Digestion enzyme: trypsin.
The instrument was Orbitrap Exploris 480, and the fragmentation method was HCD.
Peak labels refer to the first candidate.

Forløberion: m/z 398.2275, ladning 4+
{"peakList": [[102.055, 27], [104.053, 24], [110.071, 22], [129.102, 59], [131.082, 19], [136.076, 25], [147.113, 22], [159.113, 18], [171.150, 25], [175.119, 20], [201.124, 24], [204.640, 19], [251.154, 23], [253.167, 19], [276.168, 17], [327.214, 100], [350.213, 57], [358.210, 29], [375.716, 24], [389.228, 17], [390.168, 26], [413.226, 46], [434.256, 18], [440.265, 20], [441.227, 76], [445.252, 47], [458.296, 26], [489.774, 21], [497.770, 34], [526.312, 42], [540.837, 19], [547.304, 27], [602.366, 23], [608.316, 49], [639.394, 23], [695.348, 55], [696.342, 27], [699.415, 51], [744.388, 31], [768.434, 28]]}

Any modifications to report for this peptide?
Nope.

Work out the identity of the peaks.
mz,ion
102.055,imm E
110.071,imm H
175.119,y1
276.168,y2
375.716,y6-H2O++
413.226,y3
434.256,y7++
489.774,y8-H2O++
526.312,y4
639.394,y5
768.434,y6

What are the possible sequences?
KHGISAEVEIIHTR
Reliability: 99%

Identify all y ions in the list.
y1, y2, y3, y4, y5, y6 and y7.